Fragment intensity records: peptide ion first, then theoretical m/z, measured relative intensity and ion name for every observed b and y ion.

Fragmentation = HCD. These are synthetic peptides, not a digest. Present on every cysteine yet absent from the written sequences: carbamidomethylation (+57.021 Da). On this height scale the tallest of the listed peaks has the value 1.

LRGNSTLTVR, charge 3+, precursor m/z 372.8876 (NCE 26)
375.235:1.00 = y3
488.319:0.83 = y4
629.337:0.25 = b6
441.257:0.25 = b4
528.289:0.18 = b5
175.119:0.18 = y1
274.187:0.14 = y2
589.367:0.07 = y5
244.663:0.04 = y4++
270.192:0.03 = b2
188.121:0.03 = y3++
742.421:0.03 = b7
264.648:0.02 = b5++
424.235:0.02 = y8++
221.132:0.02 = b4++
315.172:0.01 = b6++
327.214:0.01 = b3
502.286:0.01 = y9++

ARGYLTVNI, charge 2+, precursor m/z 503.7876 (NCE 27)
761.430:1.00 = b7
662.362:0.74 = b6
246.145:0.59 = y2
875.473:0.52 = b8
561.314:0.25 = b5
132.102:0.22 = y1
331.685:0.06 = b6++
448.230:0.04 = b4
381.219:0.03 = b7++
438.240:0.02 = b8++
446.261:0.01 = y4

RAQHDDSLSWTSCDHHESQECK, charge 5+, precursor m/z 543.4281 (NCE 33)
405.678:1.00 = b7++
708.767:0.78 = y11++
362.162:0.51 = b6++
759.291:0.51 = y12++
505.736:0.49 = b9++
307.143:0.36 = y2
462.213:0.28 = b12+++
462.220:0.28 = b8++
665.251:0.24 = y10++
527.722:0.24 = y8++
304.649:0.18 = b5++
810.349:0.18 = b7
147.113:0.17 = y1
651.277:0.16 = y5
723.317:0.16 = b6
917.378:0.15 = y7
356.204:0.14 = b3
780.319:0.12 = y6
493.263:0.12 = b4
923.433:0.10 = b8
247.135:0.09 = b4++
459.193:0.09 = y7++
585.236:0.09 = y9++
1010.465:0.08 = b9
436.186:0.08 = y3
472.847:0.07 = y11+++
506.530:0.07 = y12+++
608.290:0.06 = b5
1054.437:0.06 = y8
564.245:0.05 = y4
852.331:0.05 = y13++
443.836:0.03 = y10+++
895.846:0.03 = y14++
337.493:0.02 = b9+++
598.776:0.02 = b10++
1169.464:0.02 = y9
228.146:0.02 = b2

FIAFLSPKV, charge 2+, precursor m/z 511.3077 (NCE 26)
761.456:1.00 = y7
261.160:0.33 = b2
690.419:0.17 = y6
343.234:0.16 = y3
332.197:0.13 = b3
430.266:0.11 = y4
543.350:0.10 = y5
874.540:0.05 = y8
479.265:0.03 = b4
246.181:0.02 = y2
437.773:0.01 = y8++
592.349:0.01 = b5
381.231:0.01 = y7++
118.086:0.01 = y1
679.381:0.01 = b6
345.713:0.01 = y6++
776.434:0.01 = b7
904.529:0.01 = b8

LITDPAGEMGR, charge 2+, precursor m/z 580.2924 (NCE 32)
717.335:1.00 = y7
933.409:0.54 = y9
359.171:0.27 = y7++
227.175:0.25 = b2
832.362:0.12 = y8
549.245:0.08 = y5
620.282:0.07 = y6
363.181:0.05 = y3
443.250:0.03 = b4
328.223:0.03 = b3
1046.494:0.02 = y10
416.685:0.02 = y8++
175.119:0.01 = y1
492.223:0.01 = y4
232.140:0.01 = y2
467.208:0.01 = y9++
668.361:0.01 = b7

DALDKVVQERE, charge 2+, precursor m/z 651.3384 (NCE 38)
660.331:1.00 = y5
759.400:0.87 = y6
1002.521:0.60 = y8
887.495:0.48 = y7
187.071:0.42 = b2
561.263:0.32 = y4
304.162:0.23 = y2
300.155:0.14 = b3
642.346:0.12 = b6
433.204:0.11 = y3
444.251:0.10 = y7++
415.182:0.08 = b4
1115.605:0.08 = y9
148.060:0.07 = y1
501.764:0.05 = y8++
558.306:0.04 = y9++
741.414:0.03 = b7

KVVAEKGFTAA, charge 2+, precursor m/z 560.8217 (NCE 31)
893.473:1.00 = y9
794.404:0.44 = y8
992.541:0.29 = y10
228.171:0.22 = b2
594.325:0.19 = y6
327.239:0.17 = b3
723.367:0.17 = y7
161.092:0.14 = y2
527.319:0.12 = b5
859.504:0.10 = b8
516.298:0.09 = b10++
262.140:0.07 = y3
655.414:0.07 = b6
960.551:0.06 = b9
398.276:0.06 = b4
480.779:0.05 = b9++
712.435:0.04 = b7
1031.588:0.02 = b10
430.255:0.01 = b8++
466.230:0.01 = y5
409.208:0.01 = y4

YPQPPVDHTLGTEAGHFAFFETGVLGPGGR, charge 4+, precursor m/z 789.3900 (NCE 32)
443.236:1.00 = y5
556.320:0.68 = y6
712.410:0.35 = y8
386.215:0.31 = y4
813.458:0.29 = y9
922.793:0.24 = y27+++
942.500:0.22 = y10
389.182:0.20 = b3
1089.569:0.18 = y11
1236.637:0.17 = y12
640.308:0.16 = b18+++
261.123:0.16 = b2
1033.492:0.16 = b19++
1307.674:0.15 = y13
518.248:0.13 = b9++
655.389:0.12 = y7
1250.582:0.12 = b23++
923.782:0.09 = b26+++
689.330:0.09 = b19+++
924.439:0.09 = b17++
1107.026:0.09 = b20++
782.376:0.08 = b15++
1171.547:0.08 = b21++
567.606:0.08 = b16+++
850.905:0.08 = b16++
781.367:0.08 = b21+++
616.972:0.08 = y18+++
797.383:0.07 = b7
1003.990:0.07 = y20++
193.611:0.07 = y4++
467.725:0.07 = b8++
175.119:0.07 = y1
616.629:0.06 = b17+++
1454.743:0.05 = y14
718.346:0.05 = b13++
1060.532:0.05 = y21++
924.955:0.05 = y18++
890.442:0.05 = y26+++
603.301:0.04 = b11++
934.442:0.04 = b8
860.434:0.03 = y17++
1300.116:0.03 = b24++
796.404:0.03 = y15++
1286.633:0.03 = y25++
486.235:0.03 = b4
278.664:0.03 = y6++
975.479:0.03 = y19++
289.162:0.03 = y3
1111.055:0.03 = y22++
574.790:0.02 = b10++
682.356:0.02 = b6
653.825:0.02 = b12++
1179.585:0.02 = y23++
707.357:0.02 = y21+++
753.865:0.02 = b14++
1148.573:0.02 = b10
222.122:0.01 = y5++
232.140:0.01 = y2
1237.098:0.01 = y24++
815.050:0.01 = b22+++
738.353:0.01 = b20+++
531.272:0.01 = y15+++

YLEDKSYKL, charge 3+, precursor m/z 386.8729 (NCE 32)
260.197:1.00 = y2
132.102:0.85 = y1
882.457:0.73 = y7
753.414:0.69 = y6
510.292:0.63 = y4
441.732:0.41 = y7++
638.387:0.39 = y5
423.260:0.36 = y3
498.274:0.33 = y8++
377.211:0.26 = y6++
277.155:0.20 = b2
736.351:0.18 = b6
319.697:0.13 = y5++
521.224:0.03 = b4